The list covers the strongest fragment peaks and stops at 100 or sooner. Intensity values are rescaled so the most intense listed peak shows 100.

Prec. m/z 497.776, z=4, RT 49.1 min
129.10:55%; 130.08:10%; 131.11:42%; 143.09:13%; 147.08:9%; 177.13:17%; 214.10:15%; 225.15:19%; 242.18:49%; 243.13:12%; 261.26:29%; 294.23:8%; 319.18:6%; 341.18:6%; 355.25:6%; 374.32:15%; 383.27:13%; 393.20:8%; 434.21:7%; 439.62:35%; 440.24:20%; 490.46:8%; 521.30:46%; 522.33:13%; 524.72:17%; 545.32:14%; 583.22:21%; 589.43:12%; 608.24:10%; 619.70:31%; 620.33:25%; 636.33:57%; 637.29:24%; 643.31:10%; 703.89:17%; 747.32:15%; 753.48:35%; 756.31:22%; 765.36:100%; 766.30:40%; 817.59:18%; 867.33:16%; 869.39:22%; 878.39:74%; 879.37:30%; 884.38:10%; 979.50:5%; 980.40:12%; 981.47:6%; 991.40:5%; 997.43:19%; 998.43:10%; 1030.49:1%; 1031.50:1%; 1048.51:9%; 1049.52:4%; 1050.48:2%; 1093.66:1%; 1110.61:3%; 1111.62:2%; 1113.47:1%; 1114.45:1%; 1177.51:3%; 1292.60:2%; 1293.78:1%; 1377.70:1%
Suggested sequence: LQIKVNDEGIIEDARFK (confident)
Modifications: none | Intensity explained: 73% | Backbone bonds with an ion: 14 of 16 | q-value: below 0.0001 | Order not fixed by the main ion series: L1-Q2, A14-R15
Annotation:
y1 147.08
y2 294.23
y4 521.30
y4^2 261.26
y5 636.33
y6 765.36
y6^2 383.27
y7 878.39
y7^2 439.62
y8 991.40
y9 1048.51
y9^2 524.72
y10 1177.51
y10^2 589.43
y10^3 393.20
y11 1292.60
y12^2 703.89
y13^2 753.48
y14^2 817.59
y14^3 545.32
y15^3 583.22
b2 242.18
b3 355.25
b9 997.43
b10 1110.61
y1-H2O 129.10
y6-H2O 747.32
b2-NH3 225.15
b9-H2O 979.50
b9-H2O^2 490.46
a2 214.10
y4 iso1 522.33
y5 iso1 637.29
y6 iso1 766.30
y7 iso1 879.37
b9 iso1 998.43
y9 iso1 1049.52
b10 iso1 1111.62
y11 iso1 1293.78

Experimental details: Proteolytic enzyme: trypsin. Tandem mass spectra were obtained on Orbitrap Fusion by means of HCD fragmentation. Fragments were measured at unit resolution, so match them within 0.5 m/z.